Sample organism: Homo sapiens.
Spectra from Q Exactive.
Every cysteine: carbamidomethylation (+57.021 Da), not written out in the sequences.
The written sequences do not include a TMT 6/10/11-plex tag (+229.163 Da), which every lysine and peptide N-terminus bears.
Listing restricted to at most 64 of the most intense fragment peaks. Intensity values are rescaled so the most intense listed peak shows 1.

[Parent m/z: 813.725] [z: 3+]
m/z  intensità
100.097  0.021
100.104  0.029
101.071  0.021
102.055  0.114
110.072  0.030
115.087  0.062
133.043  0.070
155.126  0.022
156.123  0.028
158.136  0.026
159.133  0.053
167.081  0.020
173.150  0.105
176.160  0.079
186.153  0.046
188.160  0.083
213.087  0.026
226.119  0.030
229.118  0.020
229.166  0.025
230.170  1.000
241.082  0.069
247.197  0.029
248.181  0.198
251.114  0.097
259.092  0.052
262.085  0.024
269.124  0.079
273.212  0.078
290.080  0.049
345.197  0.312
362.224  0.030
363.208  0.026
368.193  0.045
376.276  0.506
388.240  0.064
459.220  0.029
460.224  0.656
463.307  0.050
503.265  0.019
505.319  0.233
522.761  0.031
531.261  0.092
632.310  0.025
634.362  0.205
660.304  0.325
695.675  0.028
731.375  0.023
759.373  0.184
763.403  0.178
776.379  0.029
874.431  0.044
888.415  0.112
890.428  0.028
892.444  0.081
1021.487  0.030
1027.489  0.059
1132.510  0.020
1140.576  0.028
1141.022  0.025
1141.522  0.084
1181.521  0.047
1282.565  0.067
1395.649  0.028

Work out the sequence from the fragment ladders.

With m/z 813.725 and charge 3+, the precursor has a neutral mass of 2438.153 Da.

y series (read from the C-terminus; start 19.018, water plus a proton):
y1 376.276: +357.258 = K(+229.16)
y2 505.319: +129.043 = E
y3 634.362: +129.043 = E
y4 763.403: +129.041 = E
y5 892.444: +129.041 = E
y6 1021.487: +129.043 = E
y7 1181.521: +160.034 = C(+57.02)
y8 1282.565: +101.044 = T
y9 1395.649: +113.084 = L/I
Subtracting the last y ion from MH+: 1043.51 = residues left unassigned

In the b series, reading runs from the N-terminus and begins at a proton (1.007):
b1 345.197: +344.190 = D with the terminal +229.16
b2 460.224: +115.027 = D
b3 531.261: +71.037 = A
b4 660.304: +129.043 = E
b5 759.373: +99.069 = V
b6 888.415: +129.042 = E

Between the cleavages of b 888.415 and y 1395.649, by the precursor mass: 156.10 = R

Matched peptide: DDAEVERLTCEEEEEK. Calculated mass: 2438.152 Da. Note that the steps do not separate L from I.

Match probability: 99%
Labelled peaks:
mz,ion
102.055,imm. E
133.043,imm. C(cam)
229.118,internal-EV
230.170,tag ion
241.082,internal-EE-H2O
259.092,internal-EE
262.085,internal-TC
290.080,internal-CE
345.197,b_1
376.276,y_1
460.224,b_2
503.265,a_3
505.319,y_2
522.761,b_7²⁺
531.261,b_3
632.310,a_4
634.362,y_3
660.304,b_4
731.375,a_5
759.373,b_5
763.403,y_4
776.379,y_10²⁺
874.431,y_5-H2O
888.415,b_6
890.428,y_12²⁺
892.444,y_5
1021.487,y_6
1027.489,b_7-NH3
1140.576,b_8-NH3
1181.521,y_7
1282.565,y_8
1395.649,y_9